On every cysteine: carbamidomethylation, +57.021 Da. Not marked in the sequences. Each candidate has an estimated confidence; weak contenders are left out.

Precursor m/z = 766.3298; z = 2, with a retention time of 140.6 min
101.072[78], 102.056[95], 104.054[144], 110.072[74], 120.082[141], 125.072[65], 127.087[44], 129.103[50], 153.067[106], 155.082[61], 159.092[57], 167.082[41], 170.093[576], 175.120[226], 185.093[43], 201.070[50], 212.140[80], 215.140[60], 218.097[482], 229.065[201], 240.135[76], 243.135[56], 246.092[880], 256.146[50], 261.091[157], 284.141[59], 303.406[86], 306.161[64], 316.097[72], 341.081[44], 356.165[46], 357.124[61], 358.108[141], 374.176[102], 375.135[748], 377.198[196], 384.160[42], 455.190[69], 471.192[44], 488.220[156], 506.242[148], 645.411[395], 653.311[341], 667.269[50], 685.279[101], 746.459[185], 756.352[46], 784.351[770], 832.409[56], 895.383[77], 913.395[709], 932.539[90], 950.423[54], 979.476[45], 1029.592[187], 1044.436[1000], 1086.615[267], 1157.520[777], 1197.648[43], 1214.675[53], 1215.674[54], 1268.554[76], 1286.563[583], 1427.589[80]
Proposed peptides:
- NMELMEMFEAMR - 99%
Theoretical neutral mass: 1530.6339 Da
Error: +7.3 ppm
Intensity explained: 71%
Cleavages seen: 10 of 11
Organism: Drosophila melanogaster
Annotation: 1044.436 [y8]; 246.092 [b2]; 1157.520 [y9]; 784.351 [y6]; 375.135 [b3]; 913.395 [y7]; 1286.563 [y10]; 218.097 [a2]; 653.311 [y5]; 175.120 [y1]; 229.065 [b2-17]; 377.198 [y3]; 261.091 [internal ME]; 488.220 [b4]; 506.242 [y4]; 104.054 [imm(M)]; 358.108 [b3-17]; 120.082 [imm(F)]; 374.176 [internal MEL]; 102.056 [imm(E)]; 895.383 [y7-18]; 1268.554 [y10-18]; 306.161 [y2]; 357.124 [b3-18]; 215.140 [internal EL-28]; 243.135 [internal EL]; 356.165 [internal MEL-18]; 471.192 [b4-17]

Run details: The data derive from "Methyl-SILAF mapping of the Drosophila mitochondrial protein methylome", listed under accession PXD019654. Taxonomy: Drosophila melanogaster. Peptides were generated by digestion with trypsin. Fragmentation technique: HCD.